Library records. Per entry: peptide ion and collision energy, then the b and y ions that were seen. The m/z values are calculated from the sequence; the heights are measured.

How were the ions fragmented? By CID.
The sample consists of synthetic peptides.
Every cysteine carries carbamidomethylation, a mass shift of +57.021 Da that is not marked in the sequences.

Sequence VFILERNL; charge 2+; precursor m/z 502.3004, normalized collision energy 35
246.145 70 y_2
247.144 639 b_2
360.228 340 b_3
379.232 190 y_6++
402.246 160 y_3
436.753 669 b_7++
452.766 90 y_7++
473.312 370 b_4
531.289 470 y_4
602.355 60 b_5
644.373 759 y_5
757.457 999 y_6
758.456 450 b_6
872.499 210 b_7
904.525 40 y_7

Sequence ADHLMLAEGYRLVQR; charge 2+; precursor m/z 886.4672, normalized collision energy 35
324.130 20 b_3
437.214 20 b_4
515.330 10 y_4
568.255 20 b_5
681.339 30 b_6
735.382 30 b_13++
752.376 20 b_7
793.435 999 y_13++
891.516 20 y_7
1597.816 30 b_14

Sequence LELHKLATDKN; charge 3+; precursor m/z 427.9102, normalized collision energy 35
133.061 20 y_1
243.134 290 b_2
261.156 40 y_2
311.190 40 b_5++
331.179 20 y_6++
356.218 30 b_3
367.732 100 b_6++
376.183 30 y_3
395.227 70 y_7++
403.250 130 b_7++
463.756 280 y_8++
477.230 100 y_4
493.277 50 b_4
511.287 370 b_9++
520.298 999 y_9++
548.267 140 y_5
575.335 270 b_10++
584.820 350 y_10++
621.372 50 b_5
661.352 60 y_6
789.446 50 y_7

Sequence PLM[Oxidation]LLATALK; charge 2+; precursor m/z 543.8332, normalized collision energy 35
211.144 190 b_2
260.197 40 y_2
331.234 60 y_3
358.180 330 b_3
432.282 150 y_4
438.765 60 y_8++
471.264 200 b_4
495.307 200 y_9++
503.319 370 y_5
584.348 150 b_5
616.403 330 y_6
655.385 120 b_6
729.487 569 y_7
756.432 40 b_7
827.470 80 b_8
876.522 999 y_8
940.554 70 b_9
989.606 130 y_9

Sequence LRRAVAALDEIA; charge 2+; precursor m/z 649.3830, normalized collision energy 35
369.740 20 b_7++
426.294 40 b_3
483.796 999 b_9++
548.317 270 b_10++
596.399 20 b_5
604.859 70 b_11++
631.330 40 y_6
966.584 10 b_9
1028.573 10 y_10

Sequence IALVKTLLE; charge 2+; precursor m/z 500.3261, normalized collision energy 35
148.060 34 y_1
185.128 620 b_2
261.145 86 y_2
298.213 172 b_3
370.257 34 b_7++
397.281 138 b_4
408.265 276 y_7++
426.799 69 b_8++
443.784 155 y_8++
475.276 52 y_4
525.376 17 b_5
603.371 396 y_5
626.424 52 b_6
702.440 396 y_6
739.508 155 b_7
815.524 999 y_7
852.592 362 b_8
886.561 207 y_8

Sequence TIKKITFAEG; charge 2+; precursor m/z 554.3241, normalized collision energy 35
205.082 84 y_2
215.139 263 b_2
276.119 137 y_3
292.710 11 b_5++
343.234 42 b_3
416.768 42 b_7++
423.187 158 y_4
447.258 725 y_8++
452.287 137 b_8++
471.329 168 b_4
503.800 200 y_9++
516.808 704 b_9++
524.235 221 y_5
584.413 294 b_5
637.319 63 y_6
685.461 242 b_6
765.414 337 y_7
832.529 242 b_7
893.509 999 y_8
903.566 442 b_8

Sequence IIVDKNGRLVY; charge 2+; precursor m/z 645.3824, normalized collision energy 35
227.175 152 b_2
281.150 38 y_2
326.244 51 b_3
342.208 13 b_6++
370.719 13 b_7++
394.234 76 y_3
425.251 76 y_7++
441.271 126 b_4
448.769 76 b_8++
482.764 190 y_8++
505.311 291 b_9++
532.298 557 y_9++
550.335 89 y_4
554.846 999 b_10++
569.366 51 b_5
588.840 202 y_10++
607.356 114 y_5
683.409 76 b_6
721.399 253 y_6
740.430 25 b_7
849.494 240 y_7
896.531 126 b_8
964.521 177 y_8
1009.615 51 b_9
1063.589 215 y_9
1108.684 63 b_10

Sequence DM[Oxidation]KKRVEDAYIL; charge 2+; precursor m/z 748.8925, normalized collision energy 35
245.186 20 y_2
391.165 80 b_3
408.249 10 y_3
452.239 10 b_7++
489.766 519 y_8++
509.753 20 b_8++
519.260 30 b_4
545.271 30 b_9++
553.814 10 y_9++
594.313 40 y_5
617.861 999 y_10++
626.803 410 b_10++
675.361 30 b_5
683.345 859 b_11++
691.379 150 y_11++
903.472 30 b_7
978.525 20 y_8
1018.499 60 b_8
1089.536 30 b_9
1106.620 10 y_9
1252.599 30 b_10

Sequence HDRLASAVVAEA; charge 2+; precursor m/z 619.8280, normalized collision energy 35
219.098 20 y_2
290.135 30 y_3
376.196 40 b_7++
389.203 40 y_4
425.730 260 b_8++
475.264 619 b_9++
488.271 20 y_5
510.783 769 b_10++
522.278 20 b_4
551.299 30 y_11++
559.309 60 y_6
575.304 999 b_11++
593.315 80 b_5
751.385 50 b_7
850.453 230 b_8
949.521 210 b_9
986.563 20 y_10
1020.559 100 b_10
1101.590 20 y_11